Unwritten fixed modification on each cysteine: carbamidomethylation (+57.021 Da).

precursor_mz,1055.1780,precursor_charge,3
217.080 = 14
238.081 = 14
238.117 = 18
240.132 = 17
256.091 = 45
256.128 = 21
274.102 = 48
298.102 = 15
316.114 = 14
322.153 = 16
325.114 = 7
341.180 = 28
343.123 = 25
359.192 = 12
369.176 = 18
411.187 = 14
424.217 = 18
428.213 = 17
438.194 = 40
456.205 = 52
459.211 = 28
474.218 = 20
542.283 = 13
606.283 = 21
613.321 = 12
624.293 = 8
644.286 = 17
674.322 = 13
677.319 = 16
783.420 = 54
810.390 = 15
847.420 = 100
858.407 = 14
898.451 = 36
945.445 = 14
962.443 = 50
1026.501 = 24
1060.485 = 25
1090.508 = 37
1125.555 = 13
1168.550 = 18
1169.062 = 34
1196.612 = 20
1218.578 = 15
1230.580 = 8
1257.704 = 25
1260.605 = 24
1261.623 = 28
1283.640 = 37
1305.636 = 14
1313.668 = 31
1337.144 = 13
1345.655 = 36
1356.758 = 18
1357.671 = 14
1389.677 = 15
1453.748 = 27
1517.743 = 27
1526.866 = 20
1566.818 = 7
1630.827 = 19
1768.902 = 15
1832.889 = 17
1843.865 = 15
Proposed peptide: EGSLSPASVSSDTLSDLGISGLQDGLAFHM(ox)R
Posterior probability: 0.99
Precursor error: -0.6 ppm
Bonds covered: 16 of 30
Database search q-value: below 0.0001
Source protein: Acetyl-CoA carboxylase 1 (Acaca, Q5SWU9)
Residues: 45-75
Taxon: Mus musculus
Fragment ions:
217.080 = 14 "int(DT)"
238.081 = 14 "n/a"
238.117 = 18 "int(SPA-H2O)"
240.132 = 17 "n/a"
256.091 = 45 "b3-H2O"
256.128 = 21 "int(SPA)"
274.102 = 48 "b3"
298.102 = 15 "n/a"
316.114 = 14 "n/a"
322.153 = 16 "y2"
325.114 = 7 "n/a"
341.180 = 28 "n/a"
343.123 = 25 "n/a"
359.192 = 12 "n/a"
369.176 = 18 "b4-H2O"
411.187 = 14 "n/a"
424.217 = 18 "y7²⁺"
428.213 = 17 "n/a"
438.194 = 40 "n/a"
456.205 = 52 "b5-H2O"
459.211 = 28 "y3"
474.218 = 20 "b5"
542.283 = 13 "y4-CH4SO"
606.283 = 21 "y4"
613.321 = 12 "y5-CH4SO"
624.293 = 8 "b7-H2O"
644.286 = 17 "n/a"
674.322 = 13 "y12²⁺"
677.319 = 16 "y5"
783.420 = 54 "y7-CH4SO"
810.390 = 15 "b9-H2O"
847.420 = 100 "y7"
858.407 = 14 "n/a"
898.451 = 36 "y8-CH4SO"
945.445 = 14 "n/a"
962.443 = 50 "y8"
1026.501 = 24 "y9-CH4SO"
1060.485 = 25 "n/a"
1090.508 = 37 "y9"
1125.555 = 13 "n/a"
1168.550 = 18 "y22²⁺"
1169.062 = 34 "n/a"
1196.612 = 20 "y11-CH4SO"
1218.578 = 15 "n/a"
1230.580 = 8 "n/a"
1257.704 = 25 "n/a"
1260.605 = 24 "y11"
1261.623 = 28 "y24²⁺"
1283.640 = 37 "y12-CH4SO"
1305.636 = 14 "n/a"
1313.668 = 31 "n/a"
1337.144 = 13 "y26-NH3²⁺"
1345.655 = 36 "y26²⁺"
1356.758 = 18 "n/a"
1357.671 = 14 "n/a"
1389.677 = 15 "n/a"
1453.748 = 27 "y14-CH4SO"
1517.743 = 27 "y14"
1526.866 = 20 "n/a"
1566.818 = 7 "n/a"
1630.827 = 19 "y15"
1768.902 = 15 "y17-CH4SO"
1832.889 = 17 "y17"
1843.865 = 15 "n/a"

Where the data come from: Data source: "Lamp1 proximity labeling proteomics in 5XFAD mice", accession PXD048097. Source organism: Mus musculus. The sample: treatment: proximity labeling with Lamp1 bait. Proteins were cut into peptides with trypsin. Acquired on Q Exactive with HCD.